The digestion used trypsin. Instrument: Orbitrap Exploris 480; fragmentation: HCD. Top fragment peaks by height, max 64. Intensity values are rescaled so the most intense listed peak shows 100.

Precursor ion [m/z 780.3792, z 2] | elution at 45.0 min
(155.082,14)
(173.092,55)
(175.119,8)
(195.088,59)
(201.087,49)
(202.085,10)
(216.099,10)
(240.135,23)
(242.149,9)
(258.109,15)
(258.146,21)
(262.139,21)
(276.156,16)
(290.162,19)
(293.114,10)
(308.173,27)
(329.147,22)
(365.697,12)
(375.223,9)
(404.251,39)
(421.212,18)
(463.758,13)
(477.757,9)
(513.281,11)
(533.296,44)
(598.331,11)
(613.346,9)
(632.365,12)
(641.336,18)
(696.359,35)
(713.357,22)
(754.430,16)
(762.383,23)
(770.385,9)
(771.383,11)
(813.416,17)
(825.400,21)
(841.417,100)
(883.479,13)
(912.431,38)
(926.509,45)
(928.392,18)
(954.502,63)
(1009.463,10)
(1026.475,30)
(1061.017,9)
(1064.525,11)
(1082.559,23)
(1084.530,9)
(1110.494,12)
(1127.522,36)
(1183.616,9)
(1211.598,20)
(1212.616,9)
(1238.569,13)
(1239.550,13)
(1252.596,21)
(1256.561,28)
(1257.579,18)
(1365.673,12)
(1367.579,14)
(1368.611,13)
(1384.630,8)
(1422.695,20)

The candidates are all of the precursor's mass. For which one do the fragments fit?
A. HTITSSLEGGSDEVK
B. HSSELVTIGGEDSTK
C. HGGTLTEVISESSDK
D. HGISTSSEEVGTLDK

Option D. Ion matches (b and y): 2 for A, 1 for B, 5 for C and 11 for D.

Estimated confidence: secure, 99%
Peak identities: 195.088 (b2) | 533.296 (y5) | 308.173 (b3) | 240.135 (GIS-H2O internal) | 258.146 (GIS internal) | 262.139 (y2) | 1252.596 (y12) | 1422.695 (y14) | 290.162 (b3-H2O) | 928.392 (b9) | 1365.673 (y13) | 632.365 (y6) | 1064.525 (y10) | 771.383 (precursor-H2O²⁺) | 1009.463 (b10-H2O) | 375.223 (y3)
Another precursor seems to contribute: AEQIRDQIQETNSEYEKEK [z=3] - 201.087 (b2) | 276.156 (y2) | 329.147 (b3) | 404.251 (y3) | 598.331 (b5) | 696.359 (y5) | 713.357 (b6) | 825.400 (y6) | 841.417 (b7) | 912.431 (y7) | 954.502 (b8) | 1026.475 (y8) | 1082.559 (b9) | 1127.522 (y9) | 1211.598 (b10) | 1256.561 (y10) | 1384.630 (y11)